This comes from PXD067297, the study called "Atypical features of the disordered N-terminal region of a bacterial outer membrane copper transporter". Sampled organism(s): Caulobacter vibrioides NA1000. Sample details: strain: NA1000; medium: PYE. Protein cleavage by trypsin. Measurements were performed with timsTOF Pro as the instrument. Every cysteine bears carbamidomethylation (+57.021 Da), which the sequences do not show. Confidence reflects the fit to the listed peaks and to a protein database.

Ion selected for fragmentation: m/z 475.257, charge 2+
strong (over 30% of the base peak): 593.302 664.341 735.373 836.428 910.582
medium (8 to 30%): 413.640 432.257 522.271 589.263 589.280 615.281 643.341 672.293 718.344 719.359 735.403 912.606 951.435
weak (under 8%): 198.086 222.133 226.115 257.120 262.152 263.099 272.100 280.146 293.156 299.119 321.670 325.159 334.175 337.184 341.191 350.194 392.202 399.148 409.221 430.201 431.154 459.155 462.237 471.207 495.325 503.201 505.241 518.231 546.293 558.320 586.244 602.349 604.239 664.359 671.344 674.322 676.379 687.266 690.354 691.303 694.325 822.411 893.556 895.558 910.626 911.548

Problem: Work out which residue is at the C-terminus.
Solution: Residue: lysine (K).

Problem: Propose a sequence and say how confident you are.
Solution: LTAAANFNK (prob. 99%)

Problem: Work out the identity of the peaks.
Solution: y4-NH3 = 505.241, y4 = 522.271, y5 = 593.302, y6 = 664.341, b7-H2O = 671.344, y7-NH3 = 718.344, y7 = 735.373, y8 = 836.428

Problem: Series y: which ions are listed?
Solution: y4, y5, y6, y7 and y8.